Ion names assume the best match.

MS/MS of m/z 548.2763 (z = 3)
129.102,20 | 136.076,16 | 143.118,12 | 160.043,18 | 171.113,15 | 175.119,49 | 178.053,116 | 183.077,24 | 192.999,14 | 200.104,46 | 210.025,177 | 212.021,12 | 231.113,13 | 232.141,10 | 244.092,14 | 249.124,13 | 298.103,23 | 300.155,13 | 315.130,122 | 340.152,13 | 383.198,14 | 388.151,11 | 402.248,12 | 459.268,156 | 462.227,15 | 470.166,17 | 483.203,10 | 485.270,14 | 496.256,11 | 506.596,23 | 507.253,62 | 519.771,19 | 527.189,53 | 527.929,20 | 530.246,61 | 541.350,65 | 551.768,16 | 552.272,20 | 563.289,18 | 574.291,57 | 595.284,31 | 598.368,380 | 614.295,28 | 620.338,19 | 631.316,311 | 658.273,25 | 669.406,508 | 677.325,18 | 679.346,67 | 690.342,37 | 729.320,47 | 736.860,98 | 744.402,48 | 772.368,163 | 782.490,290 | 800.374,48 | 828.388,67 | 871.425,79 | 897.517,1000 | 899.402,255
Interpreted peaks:
* 175.12 = y1 +R
* 232.14 = y2 +G
* 402.25 = y4 +GL
* 459.27 = y5 +G
* 574.29 = y6 +N[+0.9840]
* 631.32 = y7 +G
* 744.40 = y8 +L
* 679.35 = y14²⁺
* 736.86 = y15²⁺ +D
* 171.11 = b2 +VA
* 828.39 = b8
* 614.30 = y7-NH3
* 143.12 = a2
Top hit: VADAERDAALGN[+0.9840]GGLGR 99%
Formula: C66H111N23O26
Precursor error: +0.0 ppm
Matched intensity: 19%
Bond coverage: 10 of 16
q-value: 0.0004
Source protein: Alpha-1,4 glucan phosphorylase (PHOA, Q2VA40)
Taxon: Chlamydomonas reinhardtii

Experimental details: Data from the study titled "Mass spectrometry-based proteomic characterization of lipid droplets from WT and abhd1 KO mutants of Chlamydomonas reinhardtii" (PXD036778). Origin (species): Chlamydomonas reinhardtii. Conditions of this sample: material: isolated lipid droplets; treatment: nitrogen starvation; genotype: wild type. The digestion used trypsin. Note that the instrument was Q Exactive HF.